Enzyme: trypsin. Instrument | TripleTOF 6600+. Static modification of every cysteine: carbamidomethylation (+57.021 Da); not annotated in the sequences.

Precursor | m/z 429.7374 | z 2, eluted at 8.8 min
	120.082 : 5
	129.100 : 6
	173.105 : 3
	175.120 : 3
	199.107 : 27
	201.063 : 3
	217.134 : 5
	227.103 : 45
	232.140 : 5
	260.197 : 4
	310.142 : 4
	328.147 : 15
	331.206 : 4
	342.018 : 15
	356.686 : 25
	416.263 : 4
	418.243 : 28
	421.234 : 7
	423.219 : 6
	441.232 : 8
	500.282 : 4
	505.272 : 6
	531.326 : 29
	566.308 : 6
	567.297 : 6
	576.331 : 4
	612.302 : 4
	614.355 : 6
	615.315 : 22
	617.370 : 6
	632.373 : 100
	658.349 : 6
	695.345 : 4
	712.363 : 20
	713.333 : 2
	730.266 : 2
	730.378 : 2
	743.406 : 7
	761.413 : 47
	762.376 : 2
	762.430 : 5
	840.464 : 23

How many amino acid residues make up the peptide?
Residues: 8.

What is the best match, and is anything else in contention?
PETISVGR (prob. 99%)

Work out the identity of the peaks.
mz,ion
175.12,y(1)
199.11,a(2)
227.10,b(2)
232.14,y(2)
310.14,b(3)-H2O
328.15,b(3)
331.21,y(3)
418.24,y(4)
423.22,b(4)-H2O
441.23,b(4)
531.33,y(5)
614.36,y(6)-H2O
632.37,y(6)
743.41,y(7)-H2O
761.41,y(7)

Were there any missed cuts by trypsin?
Zero.

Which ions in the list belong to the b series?
b2, b3 and b4.